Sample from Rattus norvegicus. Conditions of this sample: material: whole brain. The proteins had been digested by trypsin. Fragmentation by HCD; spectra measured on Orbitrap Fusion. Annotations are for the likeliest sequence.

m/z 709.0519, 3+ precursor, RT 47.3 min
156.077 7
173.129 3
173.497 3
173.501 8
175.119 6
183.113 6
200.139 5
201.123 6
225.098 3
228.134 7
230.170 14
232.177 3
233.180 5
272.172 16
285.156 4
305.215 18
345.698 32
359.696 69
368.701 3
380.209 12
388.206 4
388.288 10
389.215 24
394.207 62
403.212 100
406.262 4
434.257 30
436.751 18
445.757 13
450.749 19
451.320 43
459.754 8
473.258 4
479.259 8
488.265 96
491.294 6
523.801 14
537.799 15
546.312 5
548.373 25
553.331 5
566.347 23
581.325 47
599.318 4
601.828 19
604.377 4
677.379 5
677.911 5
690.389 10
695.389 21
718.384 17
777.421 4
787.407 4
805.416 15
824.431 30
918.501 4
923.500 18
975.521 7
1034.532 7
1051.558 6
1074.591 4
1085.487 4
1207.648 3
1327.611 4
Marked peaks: 173.129 -> SI-CO internal; 183.113 -> SI-H2O internal; 200.139 -> VQ-CO internal; 201.123 -> SI internal; 225.098 -> HS internal; 228.134 -> VQ internal; 285.156 -> GVQ internal; 305.215 -> whole tag; 359.696 -> b(3)(2+); 394.207 -> b(4)-H2O(2+); 403.212 -> b(4)(2+); 406.262 -> a(1); 434.257 -> b(1); 450.749 -> b(5)-H2O(2+); 451.320 -> y(1); 459.754 -> b(5)(2+); 479.259 -> b(6)-H2O(2+); 488.265 -> b(6)(2+); 537.799 -> b(7)(2+); 553.331 -> a(2); 566.347 -> y(2); 581.325 -> b(2); 601.828 -> b(8)(2+); 677.379 -> y(3)-H2O; 690.389 -> a(3); 695.389 -> y(3); 718.384 -> b(3); 777.421 -> a(4); 787.407 -> b(4)-H2O; 805.416 -> b(4); 824.431 -> y(4); 918.501 -> b(5); 923.500 -> y(5); 975.521 -> b(6); 1034.532 -> y(6)-NH3; 1051.558 -> y(6); 1074.591 -> b(7); 1207.648 -> y(8)
Proposed peptide: (tmtpro)-EFHSIGVQVEEDK(tmtpro) (99%)
Formula: C82[13C]14H151N19[15N]4O30
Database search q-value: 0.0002
Taxon: Rattus norvegicus